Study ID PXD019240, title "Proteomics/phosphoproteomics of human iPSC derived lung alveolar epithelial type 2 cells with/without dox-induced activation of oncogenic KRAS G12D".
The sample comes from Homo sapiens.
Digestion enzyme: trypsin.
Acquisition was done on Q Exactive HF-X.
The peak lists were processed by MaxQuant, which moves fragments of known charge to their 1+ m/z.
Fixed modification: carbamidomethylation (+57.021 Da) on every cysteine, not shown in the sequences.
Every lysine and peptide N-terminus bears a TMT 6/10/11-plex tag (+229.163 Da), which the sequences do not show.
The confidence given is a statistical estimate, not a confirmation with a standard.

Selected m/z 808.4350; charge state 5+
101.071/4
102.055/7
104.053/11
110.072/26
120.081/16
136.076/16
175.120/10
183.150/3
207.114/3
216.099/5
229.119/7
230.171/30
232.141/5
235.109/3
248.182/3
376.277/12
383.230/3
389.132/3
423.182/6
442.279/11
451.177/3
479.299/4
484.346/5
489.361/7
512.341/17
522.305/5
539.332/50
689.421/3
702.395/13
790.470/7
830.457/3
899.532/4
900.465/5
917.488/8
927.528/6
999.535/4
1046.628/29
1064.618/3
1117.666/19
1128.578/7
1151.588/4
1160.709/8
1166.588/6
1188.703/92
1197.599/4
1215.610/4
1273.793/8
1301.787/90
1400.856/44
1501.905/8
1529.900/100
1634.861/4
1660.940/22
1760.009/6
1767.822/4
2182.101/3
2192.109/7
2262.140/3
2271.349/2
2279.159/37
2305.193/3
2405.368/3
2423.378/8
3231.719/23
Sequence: SLKSGDAAIVEMVPGKPMCVESFSQYPPLGR (confidence 0.99)
Modified residues: only the fixed ones; Chemical formula: C171[13C]12H296N41[15N]3O51S3; Monoisotopic mass: 4037.1397 Da; Mass error: -0.3 ppm; Protein match: Elongation factor 1-alpha 2 (EEF1A2, Q05639); Protein positions: 393-423; Observed mass: 4037.139 Da
Ions assigned:
101.071/4 "immonium Q"
102.055/7 "immonium E"
104.053/11 "immonium M"
110.072/26 "unassigned"
120.081/16 "immonium F"
136.076/16 "immonium Y"
175.120/10 "y1"
183.150/3 "unassigned"
207.114/3 "int(SF-CO)"
216.099/5 "int(SQ)"
229.119/7 "int(VE)"
230.171/30 "whole tag"
232.141/5 "y2"
235.109/3 "int(SF)"
248.182/3 "unassigned"
376.277/12 "unassigned"
383.230/3 "unassigned"
389.132/3 "int(PMC)"
423.182/6 "unassigned"
442.279/11 "y4"
451.177/3 "unassigned"
479.299/4 "unassigned"
484.346/5 "unassigned"
489.361/7 "unassigned"
512.341/17 "int(PGK)"
522.305/5 "y5-NH3"
539.332/50 "y5"
689.421/3 "unassigned"
702.395/13 "y6"
790.470/7 "unassigned"
830.457/3 "y7"
899.532/4 "unassigned"
900.465/5 "y8-NH3"
917.488/8 "y8"
927.528/6 "unassigned"
999.535/4 "unassigned"
1046.628/29 "b6"
1064.618/3 "unassigned"
1117.666/19 "b7"
1128.578/7 "unassigned"
1151.588/4 "y10"
1160.709/8 "a8"
1166.588/6 "unassigned"
1188.703/92 "b8"
1197.599/4 "unassigned"
1215.610/4 "unassigned"
1273.793/8 "a9"
1301.787/90 "b9"
1400.856/44 "b10"
1501.905/8 "a11"
1529.900/100 "b11"
1634.861/4 "unassigned"
1660.940/22 "b12"
1760.009/6 "b13"
1767.822/4 "y15"
2182.101/3 "y17"
2192.109/7 "unassigned"
2262.140/3 "y18-NH3"
2271.349/2 "b16"
2279.159/37 "y18"
2305.193/3 "unassigned"
2405.368/3 "unassigned"
2423.378/8 "unassigned"
3231.719/23 "unassigned"